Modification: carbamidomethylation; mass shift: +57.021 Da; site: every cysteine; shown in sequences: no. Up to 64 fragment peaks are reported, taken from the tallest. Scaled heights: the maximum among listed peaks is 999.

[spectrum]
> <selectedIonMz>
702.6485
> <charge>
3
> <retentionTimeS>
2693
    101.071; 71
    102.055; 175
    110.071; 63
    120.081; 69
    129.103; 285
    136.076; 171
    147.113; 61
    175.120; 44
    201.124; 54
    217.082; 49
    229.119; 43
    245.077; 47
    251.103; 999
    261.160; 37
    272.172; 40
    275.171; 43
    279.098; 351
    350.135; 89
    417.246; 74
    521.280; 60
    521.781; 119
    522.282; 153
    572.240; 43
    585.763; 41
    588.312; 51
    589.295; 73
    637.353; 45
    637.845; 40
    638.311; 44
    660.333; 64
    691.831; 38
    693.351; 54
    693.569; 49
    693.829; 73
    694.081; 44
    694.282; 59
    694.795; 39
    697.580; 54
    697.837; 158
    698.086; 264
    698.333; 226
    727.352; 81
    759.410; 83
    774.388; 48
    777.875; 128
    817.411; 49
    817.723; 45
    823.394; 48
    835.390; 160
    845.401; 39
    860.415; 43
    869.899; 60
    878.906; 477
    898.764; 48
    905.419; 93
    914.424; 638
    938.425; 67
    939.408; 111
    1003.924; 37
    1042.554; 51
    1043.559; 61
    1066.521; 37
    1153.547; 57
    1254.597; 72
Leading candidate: DYASDTAQTSKDYAGDAAQK
Estimated probability: 99%
Next best: none
Modified residues: none | Calculated mass: 2104.9185 Da | Precursor error: +2.4 ppm | Matched intensity: 60% | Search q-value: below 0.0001 | Order not fixed by the main ion series: D1-Y2, G15-D16
Peak assignments: 251.103: a2 | 914.424: y18(2+) | 878.906: y17(2+) | 279.098: b2 | 129.103: y1-18 | 136.076: imm Y | 835.390: y16(2+) | 777.875: y15(2+) | 905.419: y18-18(2+) | 350.135: b3 | 727.352: y14(2+) | 417.246: y4 | 589.295: y6 | 1254.597: y12 | 101.071: imm Q | 938.425: y9 | 660.333: y7 | 147.113: y1 | 869.899: y17-18(2+) | 1153.547: y11 | 217.082: internal-DT | 823.394: y8 | 275.171: y2 | 691.831: y13(2+) | 1066.521: y10

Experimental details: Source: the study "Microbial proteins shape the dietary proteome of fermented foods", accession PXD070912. Sample details: material: tempeh; extract: SDS lysate, S-Trap tryptic peptides. The digest was prepared with trypsin. Fragmentation by HCD; spectra measured on Orbitrap Exploris 480.